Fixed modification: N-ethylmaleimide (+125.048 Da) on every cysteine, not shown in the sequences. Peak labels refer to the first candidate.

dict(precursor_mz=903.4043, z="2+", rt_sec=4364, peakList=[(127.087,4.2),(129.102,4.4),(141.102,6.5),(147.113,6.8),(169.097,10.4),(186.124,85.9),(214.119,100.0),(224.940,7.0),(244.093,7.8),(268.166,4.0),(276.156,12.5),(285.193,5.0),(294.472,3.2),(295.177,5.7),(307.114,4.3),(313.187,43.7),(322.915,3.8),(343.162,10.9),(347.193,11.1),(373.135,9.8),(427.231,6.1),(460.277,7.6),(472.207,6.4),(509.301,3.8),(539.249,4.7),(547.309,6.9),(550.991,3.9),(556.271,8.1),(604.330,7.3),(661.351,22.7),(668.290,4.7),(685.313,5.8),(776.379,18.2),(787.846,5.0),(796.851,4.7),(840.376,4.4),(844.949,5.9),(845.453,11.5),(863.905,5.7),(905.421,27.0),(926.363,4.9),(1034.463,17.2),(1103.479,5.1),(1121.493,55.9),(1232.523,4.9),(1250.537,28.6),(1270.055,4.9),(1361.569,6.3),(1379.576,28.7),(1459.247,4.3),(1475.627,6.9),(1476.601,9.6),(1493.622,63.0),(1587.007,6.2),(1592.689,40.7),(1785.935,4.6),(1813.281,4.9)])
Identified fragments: 147.113 (y1), 276.156 (y2), 347.193 (y3), 460.277 (y4), 547.309 (y5), 604.330 (y6), 661.351 (y7), 776.379 (y8), 905.421 (y9), 1034.463 (y10), 1121.493 (y11), 1250.537 (y12), 1379.576 (y13), 1493.622 (y14), 1592.689 (y15), 796.851 (y15++), 214.119 (b2), 313.187 (b3), 427.231 (b4), 556.271 (b5), 685.313 (b6), 129.102 (y1-H2O), 1103.479 (y11-H2O), 1232.523 (y12-H2O), 1361.569 (y13-H2O), 1476.601 (y14-NH3), 787.846 (y15-H2O++), 295.177 (b3-H2O), 539.249 (b5-NH3), 668.290 (b6-NH3), 186.124 (a2), 285.193 (a3), 244.093 (int NE), 343.162 (int VNE), 373.135 (int NEE), 472.207 (int VNEE)
Likeliest peptide: NVVNEESEEDGGSLAQ[Deamidated]K - confident
Mods: deamidation on Q16
Theoretical neutral mass: 1804.7963 Da
Precursor error: -1.2 ppm
Intensity explained: 86%

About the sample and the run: The sample comes from Drosophila melanogaster. S2R+ cells depleted by dsRNA over 6 days, MG132 for 6 h before RIPA lysis; SILAC heavy/light lysates mixed 1:1, in-gel trypsin digestion, C18 StageTips; LC-MS/MS on Q Exactive Plus, MaxQuant quantification. The sample: strain: S2R+; material: cells; genotype: control knockdown (lacZ dsRNA). The enzyme used for digestion was trypsin. MS instrument: Q Exactive Plus | fragmentation: HCD.